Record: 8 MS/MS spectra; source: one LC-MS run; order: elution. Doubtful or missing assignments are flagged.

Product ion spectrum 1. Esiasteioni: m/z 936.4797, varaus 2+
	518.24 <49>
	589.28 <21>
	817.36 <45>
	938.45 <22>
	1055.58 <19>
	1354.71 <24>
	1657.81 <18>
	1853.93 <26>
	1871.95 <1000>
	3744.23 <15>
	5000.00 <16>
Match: TLTLANGDRIPMAPNC[Carbamidomethyl]K
P(correct): 90%
Explained intensity: 94%
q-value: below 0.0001
Ions assigned: 518.24 = y4, 589.28 = y5 +A, 817.36 = y7 +PM, 1657.81 = y15, 1055.58 = b10, 1354.71 = b13 +PMA, 1871.95 = precursor

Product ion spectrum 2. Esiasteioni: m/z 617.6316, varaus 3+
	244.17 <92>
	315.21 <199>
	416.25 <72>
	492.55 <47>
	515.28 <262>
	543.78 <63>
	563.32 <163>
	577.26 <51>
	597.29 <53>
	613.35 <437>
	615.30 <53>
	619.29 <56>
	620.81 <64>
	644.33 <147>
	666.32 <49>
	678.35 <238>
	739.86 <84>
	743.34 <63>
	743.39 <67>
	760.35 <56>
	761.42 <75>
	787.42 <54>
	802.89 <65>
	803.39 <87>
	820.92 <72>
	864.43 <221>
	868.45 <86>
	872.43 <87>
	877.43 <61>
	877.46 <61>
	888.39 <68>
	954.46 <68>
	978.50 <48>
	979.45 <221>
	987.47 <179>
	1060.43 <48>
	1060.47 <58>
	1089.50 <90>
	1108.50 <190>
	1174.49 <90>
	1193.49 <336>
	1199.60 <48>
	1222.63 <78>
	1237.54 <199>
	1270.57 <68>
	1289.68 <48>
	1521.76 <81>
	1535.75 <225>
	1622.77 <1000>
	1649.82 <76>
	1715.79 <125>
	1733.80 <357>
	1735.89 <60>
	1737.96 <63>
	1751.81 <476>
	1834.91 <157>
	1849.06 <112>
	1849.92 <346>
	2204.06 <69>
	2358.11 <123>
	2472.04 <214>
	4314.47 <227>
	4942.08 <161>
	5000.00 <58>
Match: VESGKLEEDWDFTAPK
P(correct): 99%
Explained intensity: 48%
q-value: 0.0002
Ions assigned: 244.17 = y2 +PK, 315.21 = y3 +A, 416.25 = y4 +T, 563.32 = y5 +F, 678.35 = y6 +D, 864.43 = y7 +W, 979.45 = y8 +D, 1108.50 = y9 +E, 1237.54 = y10 +E, 739.86 = y12++ +KL, 1535.75 = y13 +G, 1622.77 = y14 +S, 1751.81 = y15 +E, 743.39 = b7, 872.43 = b8 +E, 987.47 = b9 +D, 802.89 = y14-H2O++, 803.39 = y14-NH3++, 1733.80 = y15-H2O, 1270.57 = b11-H2O

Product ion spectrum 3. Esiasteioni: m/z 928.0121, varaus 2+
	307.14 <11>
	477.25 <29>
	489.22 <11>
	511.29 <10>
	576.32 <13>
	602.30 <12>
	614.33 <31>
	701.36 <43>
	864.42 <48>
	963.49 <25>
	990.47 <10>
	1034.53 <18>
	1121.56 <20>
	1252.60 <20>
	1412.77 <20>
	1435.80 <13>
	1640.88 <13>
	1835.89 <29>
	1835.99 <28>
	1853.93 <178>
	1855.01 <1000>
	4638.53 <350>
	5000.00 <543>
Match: LTLDNLDRPQLVGLC[Carbamidomethyl]K
P(correct): 90%
Explained intensity: 44%
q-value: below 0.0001
Ions assigned: 307.14 = y2 +C[Carbamidomethyl]K, 477.25 = y4 +GL, 576.32 = y5 +V, 1412.77 = y12, 1640.88 = y14 +LD, 1435.80 = b13, 1855.01 = precursor

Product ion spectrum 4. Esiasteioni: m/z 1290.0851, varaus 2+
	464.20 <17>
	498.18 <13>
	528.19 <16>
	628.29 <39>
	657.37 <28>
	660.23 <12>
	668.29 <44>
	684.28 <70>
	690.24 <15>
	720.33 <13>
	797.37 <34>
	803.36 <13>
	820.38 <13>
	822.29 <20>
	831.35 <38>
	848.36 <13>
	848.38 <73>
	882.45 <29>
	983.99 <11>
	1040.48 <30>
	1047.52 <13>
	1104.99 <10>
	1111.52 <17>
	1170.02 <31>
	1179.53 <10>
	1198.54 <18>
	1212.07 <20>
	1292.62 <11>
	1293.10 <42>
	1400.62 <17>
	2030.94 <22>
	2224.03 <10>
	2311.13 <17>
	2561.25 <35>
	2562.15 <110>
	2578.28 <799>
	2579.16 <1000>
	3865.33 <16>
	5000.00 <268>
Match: QLEEQGYPAYTTSAGWLGYSDDK
P(correct): 90%
Explained intensity: 47%
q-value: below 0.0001
Ions assigned: 464.20 = y4, 684.28 = y6 +GY, 797.37 = y7 +L, 1040.48 = y9 +GW, 1111.52 = y10 +A, 1198.54 = y11 +S, 1400.62 = y13 +TT, 1104.99 = y20++, 628.29 = b5, 848.38 = b7 +GY, 1179.53 = b10 +PAY, 668.29 = b6-NH3, 831.35 = b7-NH3, 2579.16 = precursor

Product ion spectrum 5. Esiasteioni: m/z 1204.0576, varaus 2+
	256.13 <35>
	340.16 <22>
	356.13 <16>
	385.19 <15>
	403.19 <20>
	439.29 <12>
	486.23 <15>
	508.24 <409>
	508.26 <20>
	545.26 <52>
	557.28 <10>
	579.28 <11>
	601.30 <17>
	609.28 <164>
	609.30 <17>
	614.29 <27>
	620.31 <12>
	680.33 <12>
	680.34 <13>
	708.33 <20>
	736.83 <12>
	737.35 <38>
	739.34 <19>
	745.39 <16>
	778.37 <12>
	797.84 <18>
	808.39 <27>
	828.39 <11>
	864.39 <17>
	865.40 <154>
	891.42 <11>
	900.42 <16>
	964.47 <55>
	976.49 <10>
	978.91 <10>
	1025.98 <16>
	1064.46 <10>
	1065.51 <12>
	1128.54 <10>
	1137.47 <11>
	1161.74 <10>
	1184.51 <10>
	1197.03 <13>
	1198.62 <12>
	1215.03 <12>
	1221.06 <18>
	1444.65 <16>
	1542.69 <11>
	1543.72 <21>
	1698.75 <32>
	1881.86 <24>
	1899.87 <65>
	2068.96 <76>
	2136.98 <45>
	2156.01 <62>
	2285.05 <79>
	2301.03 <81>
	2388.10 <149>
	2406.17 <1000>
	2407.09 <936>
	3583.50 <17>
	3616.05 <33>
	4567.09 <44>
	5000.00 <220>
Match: TVQSEPWHWEYVGAGATPASFS
P(correct): 90%
Explained intensity: 49%
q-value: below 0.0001
Ions assigned: 340.16 = y3 +SFS, 508.24 = y5 +PA, 609.28 = y6 +T, 680.33 = y7 +A, 737.35 = y8 +G, 808.39 = y9 +A, 865.40 = y10 +G, 964.47 = y11 +V, 545.26 = b5, 828.39 = b7 +PW, 1542.69 = b12, 864.39 = b15++ +GAG, 1899.87 = b17 +AT, 1881.86 = b17-H2O, 1025.98 = b19-NH3++, 2136.98 = b20-H2O, 2285.05 = b21-NH3, 2407.09 = precursor, 256.13 = internal-PAS

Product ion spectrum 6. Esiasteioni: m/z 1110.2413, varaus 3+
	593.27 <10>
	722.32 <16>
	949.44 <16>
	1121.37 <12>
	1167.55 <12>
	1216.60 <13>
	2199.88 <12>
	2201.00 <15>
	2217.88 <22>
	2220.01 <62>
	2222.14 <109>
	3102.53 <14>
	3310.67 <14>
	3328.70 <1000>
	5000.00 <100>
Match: LIALNELHQQAFQFSTALSHYEAEQQALK
P(correct): 60%
Ions assigned: 1216.60 = y10, 3102.53 = y27, 3328.70 = precursor

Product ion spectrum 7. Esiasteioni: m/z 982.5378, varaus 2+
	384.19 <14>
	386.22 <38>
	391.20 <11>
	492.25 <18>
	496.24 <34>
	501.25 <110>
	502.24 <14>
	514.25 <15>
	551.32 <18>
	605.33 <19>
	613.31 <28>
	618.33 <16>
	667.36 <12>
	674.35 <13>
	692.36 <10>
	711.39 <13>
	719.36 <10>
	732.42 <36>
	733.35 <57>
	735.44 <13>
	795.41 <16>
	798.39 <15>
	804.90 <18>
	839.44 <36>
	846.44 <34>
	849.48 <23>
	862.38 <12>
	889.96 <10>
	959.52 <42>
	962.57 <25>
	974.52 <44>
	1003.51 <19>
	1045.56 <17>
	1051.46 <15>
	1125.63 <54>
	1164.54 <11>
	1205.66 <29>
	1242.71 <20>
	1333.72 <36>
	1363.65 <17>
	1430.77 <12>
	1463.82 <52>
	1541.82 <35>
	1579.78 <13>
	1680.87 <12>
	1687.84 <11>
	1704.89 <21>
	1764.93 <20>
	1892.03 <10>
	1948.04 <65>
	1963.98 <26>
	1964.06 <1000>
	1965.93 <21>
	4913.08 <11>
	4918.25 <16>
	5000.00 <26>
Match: AKWDPLQYLNLAQYLK
P(correct): 99%
Explained intensity: 65%
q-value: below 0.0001
Ions assigned: 551.32 = y4, 735.44 = y6 +LA, 849.48 = y7 +N, 962.57 = y8 +L, 1125.63 = y9 +Y, 1463.82 = y12 +PLQ, 732.42 = y12++, 1764.93 = y14 +WD, 386.22 = b3 +AKW, 501.25 = b4 +D, 711.39 = b6 +PL, 839.44 = b7 +Q, 1541.82 = b13, 1704.89 = b14 +Y, 605.33 = y5-NH3, 1687.84 = b14-NH3, 1964.06 = precursor

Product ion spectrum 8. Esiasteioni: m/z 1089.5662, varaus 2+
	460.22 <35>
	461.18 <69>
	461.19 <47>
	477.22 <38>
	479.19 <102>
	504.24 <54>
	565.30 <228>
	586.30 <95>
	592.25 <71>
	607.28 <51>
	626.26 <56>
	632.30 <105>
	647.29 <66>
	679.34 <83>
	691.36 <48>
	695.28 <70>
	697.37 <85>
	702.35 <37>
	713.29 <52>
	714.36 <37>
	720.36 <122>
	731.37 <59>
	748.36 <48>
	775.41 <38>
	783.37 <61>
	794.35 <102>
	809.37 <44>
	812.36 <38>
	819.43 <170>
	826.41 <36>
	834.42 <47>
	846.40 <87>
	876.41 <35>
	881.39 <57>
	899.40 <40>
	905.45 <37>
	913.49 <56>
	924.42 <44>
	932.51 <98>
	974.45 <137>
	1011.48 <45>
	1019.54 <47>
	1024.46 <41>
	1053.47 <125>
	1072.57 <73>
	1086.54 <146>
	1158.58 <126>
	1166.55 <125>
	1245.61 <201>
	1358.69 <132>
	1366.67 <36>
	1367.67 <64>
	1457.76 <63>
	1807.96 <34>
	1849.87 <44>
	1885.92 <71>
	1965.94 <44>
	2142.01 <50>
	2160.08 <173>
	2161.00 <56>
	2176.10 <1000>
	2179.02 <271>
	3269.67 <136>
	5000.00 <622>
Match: SGLIWENIQVVLEPVYYR
P(correct): 60%
Lower-ranked matches: QNPHVKC[Carbamidomethyl]RELLVGGAENISG, 15%
Ions assigned for the leading candidate: 697.37 = y5, 826.41 = y6 +E, 1807.96 = y14, 913.49 = b8, 809.37 = y6-NH3, 783.37 = b7-NH3

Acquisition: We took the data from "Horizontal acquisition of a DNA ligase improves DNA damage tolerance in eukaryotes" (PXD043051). Sampled organism(s): Adineta vaga. Experimental condition: material: whole animal soluble protein extract. The protease here was trypsin. Instrument: timsTOF Pro.